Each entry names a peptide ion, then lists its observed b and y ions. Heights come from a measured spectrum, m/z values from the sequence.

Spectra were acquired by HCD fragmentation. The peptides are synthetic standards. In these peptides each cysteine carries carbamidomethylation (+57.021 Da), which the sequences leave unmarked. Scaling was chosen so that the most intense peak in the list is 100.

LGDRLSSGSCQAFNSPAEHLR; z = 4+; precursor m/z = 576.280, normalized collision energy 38
'171.113': 5 = b2
'175.119': 27 = y1
'213.135': 1 = y3(2+)
'288.203': 14 = y2
'313.174': 2 = y5(2+)
'361.701': 40 = y6(2+)
'393.709': 1 = b8(2+)
'405.217': 13 = y7(2+)
'425.262': 30 = y3
'437.225': 6 = b9(2+)
'442.241': 14 = b4
'462.238': 4 = y8(2+)
'517.240': 3 = b10(2+)
'535.773': 5 = y9(2+)
'554.305': 27 = y4
'555.325': 9 = b5
'571.291': 5 = y10(2+)
'581.269': 3 = b11(2+)
'616.788': 3 = b12(2+)
'625.342': 34 = y5
'635.320': 4 = y11(2+)
'642.357': 10 = b6
'715.336': 2 = y12(2+)
'722.394': 100 = y6
'729.389': 6 = b7
'786.410': 23 = b8
'809.426': 39 = y7
'873.442': 25 = b9
'923.469': 31 = y8
'1033.473': 7 = b10
'1070.538': 14 = y9
'1141.575': 6 = y10
'1161.532': 2 = b11
'1232.569': 2 = b12

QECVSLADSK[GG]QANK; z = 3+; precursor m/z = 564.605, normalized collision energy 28
'131.081': 2 = y2(2+)
'147.113': 22 = y1
'258.108': 15 = b2
'261.156': 28 = y2
'332.193': 21 = y3
'351.698': 9 = y5(2+)
'395.214': 28 = y6(2+)
'418.139': 4 = b3
'452.728': 31 = y7(2+)
'460.251': 26 = y4
'488.246': 44 = y8(2+)
'544.788': 24 = y9(2+)
'588.304': 100 = y10(2+)
'604.240': 13 = b5
'637.839': 38 = y11(2+)
'702.389': 29 = y5
'717.324': 14 = b6
'717.854': 36 = y12(2+)
'773.352': 7 = b13(2+)
'782.375': 8 = y13(2+)
'789.421': 53 = y6
'904.448': 86 = y7
'975.485': 68 = y8
'1088.569': 10 = y9
'1175.601': 17 = y10

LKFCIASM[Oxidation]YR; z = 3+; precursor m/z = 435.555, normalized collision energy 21
'242.186': 7 = b2
'275.146': 6 = b4(2+)
'286.628': 15 = y4(2+)
'322.147': 10 = y5(2+)
'331.688': 9 = b5(2+)
'338.182': 10 = y2
'367.207': 6 = b6(2+)
'378.689': 2 = y6(2+)
'485.218': 13 = y3
'532.239': 8 = y8(2+)
'549.285': 30 = b4
'572.250': 100 = y4
'596.286': 22 = y9(2+)
'643.287': 56 = y5
'662.369': 17 = b5
'733.407': 4 = b6
'756.371': 5 = y6

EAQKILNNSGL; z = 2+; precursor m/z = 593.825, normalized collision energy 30
'132.102': 66 = y1
'189.123': 100 = y2
'201.087': 22 = b2
'276.155': 36 = y3
'329.146': 24 = b3
'390.198': 19 = y4
'456.251': 11 = b8(2+)
'457.241': 19 = b4
'499.767': 11 = b9(2+)
'504.241': 32 = y5
'570.325': 45 = b5
'617.325': 15 = y6
'683.409': 48 = b6
'797.452': 21 = b7
'858.504': 29 = y8
'911.495': 19 = b8
'986.563': 13 = y9
'998.527': 10 = b9
'1055.548': 7 = b10

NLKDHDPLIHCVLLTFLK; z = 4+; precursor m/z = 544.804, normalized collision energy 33
'147.113': 29 = y1
'228.134': 11 = b2
'260.197': 19 = y2
'304.661': 17 = b5(2+)
'362.175': 88 = b6(2+)
'367.744': 2 = y6(2+)
'395.212': 3 = b10(3+)
'407.265': 13 = y3
'448.556': 19 = b11(3+)
'467.243': 6 = b8(2+)
'471.256': 5 = b4
'481.578': 9 = b12(3+)
'485.292': 19 = y12(3+)
'508.313': 27 = y4
'519.273': 5 = b13(3+)
'523.785': 6 = b9(2+)
'565.823': 24 = y9(2+)
'569.320': 5 = y14(3+)
'590.650': 2 = b15(3+)
'592.315': 20 = b10(2+)
'607.662': 5 = y15(3+)
'608.315': 11 = b5
'621.397': 31 = y5
'622.365': 20 = y10(2+)
'650.361': 33 = y16(3+)
'672.330': 15 = b11(2+)
'677.368': 5 = b17(3+)
'678.907': 9 = y11(2+)
'688.055': 20 = y17(3+)
'721.864': 14 = b12(2+)
'723.342': 21 = b6
'727.434': 100 = y12(2+)
'734.481': 48 = y6
'778.406': 17 = b13(2+)
'784.947': 9 = y13(2+)
'833.549': 16 = y7
'834.948': 6 = b14(2+)
'853.477': 3 = y14(2+)
'885.472': 6 = b15(2+)
'910.990': 4 = y15(2+)
'933.479': 3 = b8
'993.580': 19 = y8
'1031.579': 2 = y17(2+)
'1046.563': 6 = b9
'1130.639': 13 = y9
'1243.723': 2 = y10

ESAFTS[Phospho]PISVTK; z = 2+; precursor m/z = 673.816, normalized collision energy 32
'147.113': 23 = y1
'217.082': 19 = b2
'248.160': 50 = y2
'288.119': 27 = b3
'322.703': 4 = y6(2+)
'347.229': 16 = y3
'434.261': 70 = y4
'435.187': 4 = b4
'456.726': 6 = y8(2+)
'530.260': 13 = y9(2+)
'547.345': 9 = y5
'644.398': 100 = y6
'811.396': 28 = y7
'912.444': 46 = y8
'1059.512': 23 = y9
'1130.549': 6 = y10

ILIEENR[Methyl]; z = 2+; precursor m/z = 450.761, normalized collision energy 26
'189.135': 2 = y1
'227.175': 54 = b2
'303.178': 8 = y2
'337.677': 12 = y5(2+)
'340.259': 2 = b3
'394.219': 3 = y6(2+)
'432.220': 13 = y3
'561.263': 42 = y4
'674.347': 100 = y5
'787.431': 18 = y6

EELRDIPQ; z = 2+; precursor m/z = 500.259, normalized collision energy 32
'147.076': 22 = y1
'244.129': 100 = y2
'259.092': 2 = b2
'372.177': 1 = b3
'427.224': 1 = b7(2+)
'528.278': 2 = b4
'628.341': 3 = y5
'643.305': 53 = b5
'741.425': 13 = y6
'756.389': 57 = b6
'870.468': 2 = y7

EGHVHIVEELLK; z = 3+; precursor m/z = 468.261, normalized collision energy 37
'147.113': 100 = y1
'187.071': 2 = b2
'260.197': 65 = y2
'280.632': 14 = b5(2+)
'324.130': 45 = b3
'337.174': 12 = b6(2+)
'373.281': 29 = y3
'386.709': 12 = b7(2+)
'423.199': 32 = b4
'451.230': 20 = b8(2+)
'490.792': 9 = y8(2+)
'502.324': 23 = y4
'515.751': 9 = b9(2+)
'540.327': 3 = y9(2+)
'560.258': 70 = b5
'631.366': 45 = y5
'673.342': 24 = b6
'730.435': 39 = y6
'772.410': 9 = b7
'843.519': 9 = y7
'901.453': 12 = b8
'980.578': 5 = y8
'1030.495': 11 = b9

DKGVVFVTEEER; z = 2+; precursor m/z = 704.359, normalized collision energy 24
'175.119': 5 = y1
'244.129': 25 = b2
'301.151': 10 = b3
'304.162': 14 = y2
'400.219': 51 = b4
'433.204': 5 = y3
'499.287': 44 = b5
'562.247': 7 = y4
'646.356': 18 = b6
'646.846': 31 = y11(2+)
'663.294': 35 = y5
'745.424': 18 = b7
'762.363': 32 = y6
'846.472': 4 = b8
'909.431': 94 = y7
'975.515': 2 = b9
'1008.500': 100 = y8
'1104.557': 7 = b10
'1107.568': 11 = y9
'1164.589': 59 = y10

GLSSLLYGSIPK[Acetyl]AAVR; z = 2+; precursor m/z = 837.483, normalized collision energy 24
'171.113': 1 = b2
'175.119': 4 = y1
'258.145': 3 = b3
'274.187': 3 = y2
'345.177': 4 = b4
'345.224': 6 = y3
'416.262': 4 = y4
'458.261': 19 = b5
'552.314': 1 = y10(2+)
'571.345': 21 = b6
'608.856': 2 = y11(2+)
'665.398': 1 = y12(2+)
'683.420': 99 = y6
'734.408': 16 = b7
'791.430': 5 = b8
'796.504': 16 = y7
'878.462': 6 = b9
'883.536': 24 = y8
'940.557': 100 = y9
'991.546': 6 = b10
'1103.621': 93 = y10
'1216.705': 41 = y11
'1329.789': 4 = y12
'1416.821': 1 = y13

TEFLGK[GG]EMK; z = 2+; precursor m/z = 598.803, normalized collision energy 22
'147.113': 10 = y1
'231.098': 70 = b2
'278.153': 9 = y2
'378.166': 46 = b3
'407.196': 5 = y3
'483.758': 49 = y7(2+)
'491.250': 15 = b4
'548.271': 7 = b5
'649.334': 10 = y4
'706.355': 80 = y5
'790.409': 3 = b6
'819.439': 43 = y6
'919.452': 5 = b7
'966.508': 100 = y7
'1050.492': 9 = b8

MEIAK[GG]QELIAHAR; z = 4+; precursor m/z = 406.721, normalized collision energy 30
'175.119': 11 = y1
'192.111': 11 = y3(2+)
'227.630': 14 = y4(2+)
'246.156': 17 = y2
'261.090': 37 = b2
'284.172': 13 = y5(2+)
'340.714': 9 = y6(2+)
'374.174': 9 = b3
'383.215': 36 = y3
'393.891': 1 = y9(3+)
'405.235': 6 = y7(2+)
'417.570': 4 = y10(3+)
'445.212': 5 = b4
'454.252': 100 = y4
'469.264': 7 = y8(2+)
'567.336': 49 = y5
'590.333': 7 = y9(2+)
'625.852': 9 = y10(2+)
'680.420': 19 = y6
'682.394': 1 = y11(2+)
'809.463': 13 = y7
'937.521': 13 = y8

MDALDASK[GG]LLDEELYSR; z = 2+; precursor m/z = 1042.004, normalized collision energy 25
'175.119': 10 = y1
'247.075': 10 = b2
'262.151': 33 = y2
'318.112': 41 = b3
'425.214': 35 = y3
'431.196': 12 = b4
'538.298': 18 = y4
'546.223': 28 = b5
'617.260': 16 = b6
'667.341': 21 = y5
'704.292': 13 = b7
'769.396': 15 = y12(2+)
'796.384': 37 = y6
'826.910': 20 = y13(2+)
'883.452': 20 = y14(2+)
'911.411': 80 = y7
'918.971': 29 = y15(2+)
'946.430': 20 = b8
'1024.495': 100 = y8
'1059.514': 32 = b9
'1137.579': 78 = y9
'1172.598': 33 = b10
'1287.625': 11 = b11
'1379.717': 27 = y10
'1466.749': 39 = y11
'1537.786': 25 = y12
'1652.813': 24 = y13